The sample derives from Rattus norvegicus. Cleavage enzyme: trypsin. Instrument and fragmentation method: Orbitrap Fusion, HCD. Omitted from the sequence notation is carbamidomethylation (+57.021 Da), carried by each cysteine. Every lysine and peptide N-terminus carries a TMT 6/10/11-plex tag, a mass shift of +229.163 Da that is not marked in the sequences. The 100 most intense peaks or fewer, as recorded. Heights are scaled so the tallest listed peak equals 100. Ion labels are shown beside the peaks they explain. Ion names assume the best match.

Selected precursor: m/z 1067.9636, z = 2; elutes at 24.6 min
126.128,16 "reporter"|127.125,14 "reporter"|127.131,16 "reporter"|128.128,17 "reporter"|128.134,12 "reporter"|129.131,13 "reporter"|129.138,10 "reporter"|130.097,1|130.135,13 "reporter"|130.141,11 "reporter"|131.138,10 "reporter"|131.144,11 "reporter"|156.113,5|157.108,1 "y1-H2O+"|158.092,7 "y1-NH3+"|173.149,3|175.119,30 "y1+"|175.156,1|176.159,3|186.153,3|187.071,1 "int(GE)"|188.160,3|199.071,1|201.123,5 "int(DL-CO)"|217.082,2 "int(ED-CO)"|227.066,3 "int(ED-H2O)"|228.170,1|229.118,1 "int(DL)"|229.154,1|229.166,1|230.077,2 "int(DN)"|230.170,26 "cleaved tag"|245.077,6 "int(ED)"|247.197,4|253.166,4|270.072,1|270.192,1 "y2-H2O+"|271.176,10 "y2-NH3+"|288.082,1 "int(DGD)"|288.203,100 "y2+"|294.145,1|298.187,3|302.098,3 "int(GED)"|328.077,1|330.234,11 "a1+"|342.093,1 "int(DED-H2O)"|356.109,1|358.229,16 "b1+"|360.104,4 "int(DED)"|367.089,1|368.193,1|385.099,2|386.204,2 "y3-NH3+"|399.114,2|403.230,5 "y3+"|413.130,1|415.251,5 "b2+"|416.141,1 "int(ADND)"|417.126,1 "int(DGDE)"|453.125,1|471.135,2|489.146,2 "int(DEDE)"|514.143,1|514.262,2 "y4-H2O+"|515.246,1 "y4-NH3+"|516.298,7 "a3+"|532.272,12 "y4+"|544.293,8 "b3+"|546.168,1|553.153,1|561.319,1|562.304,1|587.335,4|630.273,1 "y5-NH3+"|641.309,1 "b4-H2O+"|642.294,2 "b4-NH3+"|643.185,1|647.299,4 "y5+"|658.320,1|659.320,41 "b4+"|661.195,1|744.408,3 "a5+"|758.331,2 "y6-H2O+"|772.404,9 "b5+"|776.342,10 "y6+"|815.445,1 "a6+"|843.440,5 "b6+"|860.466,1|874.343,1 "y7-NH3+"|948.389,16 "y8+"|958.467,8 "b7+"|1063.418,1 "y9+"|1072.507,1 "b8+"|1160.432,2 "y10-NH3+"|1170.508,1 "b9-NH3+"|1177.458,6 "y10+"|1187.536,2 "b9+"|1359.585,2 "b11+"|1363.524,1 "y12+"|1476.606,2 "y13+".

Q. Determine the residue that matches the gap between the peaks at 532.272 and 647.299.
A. The match is aspartate (D): gap 115.027, residue mass 115.027.

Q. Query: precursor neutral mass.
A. 2133.913 Da. Working: subtract the proton mass 1.00728 from the m/z, then multiply by 2.

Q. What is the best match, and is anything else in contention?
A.
- QGEDLADNDGDEDEDIR [0.99]

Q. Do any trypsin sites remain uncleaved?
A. It has none.